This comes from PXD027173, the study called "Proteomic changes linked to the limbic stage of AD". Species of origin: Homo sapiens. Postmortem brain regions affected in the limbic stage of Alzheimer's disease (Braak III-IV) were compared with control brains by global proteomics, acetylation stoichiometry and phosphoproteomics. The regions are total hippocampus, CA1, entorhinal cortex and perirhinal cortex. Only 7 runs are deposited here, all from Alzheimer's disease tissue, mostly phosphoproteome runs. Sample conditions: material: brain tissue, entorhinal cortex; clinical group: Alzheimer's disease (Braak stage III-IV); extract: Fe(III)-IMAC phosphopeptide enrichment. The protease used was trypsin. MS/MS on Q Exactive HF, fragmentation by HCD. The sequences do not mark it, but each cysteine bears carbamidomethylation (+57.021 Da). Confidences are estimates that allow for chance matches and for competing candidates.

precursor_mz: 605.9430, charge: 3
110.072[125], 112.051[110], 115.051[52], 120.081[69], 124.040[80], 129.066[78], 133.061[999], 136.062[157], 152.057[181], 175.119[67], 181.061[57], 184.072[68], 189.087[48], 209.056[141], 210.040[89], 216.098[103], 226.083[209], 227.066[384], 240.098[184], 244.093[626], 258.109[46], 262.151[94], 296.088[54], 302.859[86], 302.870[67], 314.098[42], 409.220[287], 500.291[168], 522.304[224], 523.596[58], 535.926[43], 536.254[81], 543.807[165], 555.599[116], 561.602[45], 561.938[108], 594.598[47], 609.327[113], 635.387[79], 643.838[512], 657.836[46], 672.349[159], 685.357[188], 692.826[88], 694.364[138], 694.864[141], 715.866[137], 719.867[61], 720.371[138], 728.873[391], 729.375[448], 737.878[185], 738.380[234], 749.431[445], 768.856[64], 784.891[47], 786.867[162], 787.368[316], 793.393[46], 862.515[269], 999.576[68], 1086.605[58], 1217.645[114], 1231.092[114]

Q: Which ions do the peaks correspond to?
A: 244.09 -> b2, 643.84 -> y11-H3PO4^2, 749.43 -> y6, 227.07 -> b2-NH3, 409.22 -> y3, 862.52 -> y7, 738.38 -> y13-H3PO4^2 M+1, 522.30 -> y4, 226.08 -> b2-H2O, 737.88 -> y13-H3PO4^2, 500.29 -> y8^2, 543.81 -> y9^2, 786.87 -> y13^2, 694.86 -> y12-H3PO4^2 M+1, 694.36 -> y12-H3PO4^2, 110.07 -> imm(H), 1217.65 -> y10, 609.33 -> y10^2, 216.10 -> a2, 262.15 -> y2, 692.83 -> y11^2, 635.39 -> y5, 120.08 -> imm(F), 999.58 -> y8, 175.12 -> y1, 1086.61 -> y9, 189.09 -> internal-ST, 314.10 -> b3-NH3

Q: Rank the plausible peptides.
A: DQSTS[Phospho]MSHINLLFSR [99%]

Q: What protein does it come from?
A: Protein FAM171A1 (FAM171A1, Q5VUB5), residues 354 to 368.

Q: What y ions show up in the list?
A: y1, y2, y3, y4, y5, y6, y7, y8, y9, y10, y11 and y13.

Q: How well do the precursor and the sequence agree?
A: The theoretical m/z is 605.9414, which gives an error of +2.7 ppm.

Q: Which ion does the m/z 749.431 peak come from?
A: m/z 749.431 is labelled y6, which refers to the last 6 residues (NLLFSR), charge 1+.